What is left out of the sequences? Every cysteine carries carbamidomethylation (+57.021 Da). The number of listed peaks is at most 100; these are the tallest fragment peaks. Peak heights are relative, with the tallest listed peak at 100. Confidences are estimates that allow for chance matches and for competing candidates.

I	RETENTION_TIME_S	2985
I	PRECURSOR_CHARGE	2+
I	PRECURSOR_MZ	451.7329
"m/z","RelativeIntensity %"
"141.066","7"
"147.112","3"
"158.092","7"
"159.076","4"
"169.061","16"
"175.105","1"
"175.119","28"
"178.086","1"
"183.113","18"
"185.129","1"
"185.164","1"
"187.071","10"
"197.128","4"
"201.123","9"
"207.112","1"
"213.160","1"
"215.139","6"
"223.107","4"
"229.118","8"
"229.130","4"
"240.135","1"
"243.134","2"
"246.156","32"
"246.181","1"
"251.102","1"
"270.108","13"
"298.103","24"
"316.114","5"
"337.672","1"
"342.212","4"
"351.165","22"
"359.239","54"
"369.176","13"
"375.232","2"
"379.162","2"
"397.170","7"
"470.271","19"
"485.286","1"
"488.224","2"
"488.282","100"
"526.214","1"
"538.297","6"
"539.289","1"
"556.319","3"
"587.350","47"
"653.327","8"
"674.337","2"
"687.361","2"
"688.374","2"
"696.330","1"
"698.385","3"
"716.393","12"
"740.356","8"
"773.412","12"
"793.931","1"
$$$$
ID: EGEVEIAR (prob. 0.99)
Mods: none; Precursor mass error: +0.8 ppm; Protein's organism: Bdellovibrio bacteriovorus; Observed mass: 901.451 Da
Peak assignments:
488.282,y4
359.239,y3
587.350,y5
246.156,y2
175.119,y1
298.103,b3-H2O
470.271,y4-H2O
169.061,b2-H2O
716.393,y6
773.412,y7
187.071,b2
201.123,internal EV-CO
229.118,internal EV
158.092,y1-NH3
397.170,b4-H2O
215.139,internal EI-CO
316.114,b3
229.130,y2-NH3
342.212,y3-NH3
159.076,a2
698.385,y6-H2O
243.134,internal EI
185.129,internal IA
526.214,b5-H2O

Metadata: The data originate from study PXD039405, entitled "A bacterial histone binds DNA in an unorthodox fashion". Conditions of this sample: organism: Bdellovibrio bacteriovorus; material: cells; extract: whole cell extract; method: Q Exactive, HCD, 120 min gradient. Enzymatic digestion was performed using trypsin. How were the ions fragmented? By HCD.